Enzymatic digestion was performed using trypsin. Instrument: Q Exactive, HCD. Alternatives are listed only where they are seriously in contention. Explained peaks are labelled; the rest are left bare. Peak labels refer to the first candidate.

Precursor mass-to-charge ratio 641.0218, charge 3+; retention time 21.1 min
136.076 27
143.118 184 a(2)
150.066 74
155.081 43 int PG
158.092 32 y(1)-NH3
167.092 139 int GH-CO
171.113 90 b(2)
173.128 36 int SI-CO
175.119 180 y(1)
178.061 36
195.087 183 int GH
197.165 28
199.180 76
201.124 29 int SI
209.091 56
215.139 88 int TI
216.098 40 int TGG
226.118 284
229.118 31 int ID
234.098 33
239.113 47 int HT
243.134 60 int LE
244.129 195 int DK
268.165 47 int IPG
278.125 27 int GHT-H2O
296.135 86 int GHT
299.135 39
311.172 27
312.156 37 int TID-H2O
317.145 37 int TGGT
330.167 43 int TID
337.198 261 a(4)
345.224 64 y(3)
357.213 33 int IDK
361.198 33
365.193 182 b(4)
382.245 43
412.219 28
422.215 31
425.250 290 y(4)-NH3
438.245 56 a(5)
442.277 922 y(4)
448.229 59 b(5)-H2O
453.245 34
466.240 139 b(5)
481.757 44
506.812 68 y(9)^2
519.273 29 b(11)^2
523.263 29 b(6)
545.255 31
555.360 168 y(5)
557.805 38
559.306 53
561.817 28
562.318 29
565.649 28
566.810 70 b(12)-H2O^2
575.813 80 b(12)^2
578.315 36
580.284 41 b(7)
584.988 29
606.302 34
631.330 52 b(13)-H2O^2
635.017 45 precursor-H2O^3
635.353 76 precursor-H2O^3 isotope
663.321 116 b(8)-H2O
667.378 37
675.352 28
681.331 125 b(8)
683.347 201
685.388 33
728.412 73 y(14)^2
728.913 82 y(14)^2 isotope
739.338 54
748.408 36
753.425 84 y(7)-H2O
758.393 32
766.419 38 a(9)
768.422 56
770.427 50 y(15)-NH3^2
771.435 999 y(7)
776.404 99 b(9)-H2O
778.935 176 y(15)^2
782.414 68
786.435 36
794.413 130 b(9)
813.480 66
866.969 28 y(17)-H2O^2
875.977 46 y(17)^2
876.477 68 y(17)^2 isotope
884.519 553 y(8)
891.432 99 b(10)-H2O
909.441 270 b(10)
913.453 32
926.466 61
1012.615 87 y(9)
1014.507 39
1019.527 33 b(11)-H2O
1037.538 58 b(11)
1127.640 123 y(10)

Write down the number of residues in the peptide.
Residue count: 19.

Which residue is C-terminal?
That is arginine (R).

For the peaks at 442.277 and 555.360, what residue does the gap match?
Taking the difference yields 113.083, in agreement with leucine or isoleucine (L/I), residue mass 113.084.

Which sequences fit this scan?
{"GLGHTGGTIDKLESIPGLR": 0.99}

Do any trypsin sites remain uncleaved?
Yes: after K11 (1 in all).

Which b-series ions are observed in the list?
b2, b4, b5, b6, b7, b8, b9, b10, b11 and b12.

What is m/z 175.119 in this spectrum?
The signal at m/z 175.119 corresponds to y(1), namely the last residue (R), charge 1+.

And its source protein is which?
thymidine phosphorylase (pdp, B5Y8P2, Coprothermobacter proteolyticus), residues 113 to 131.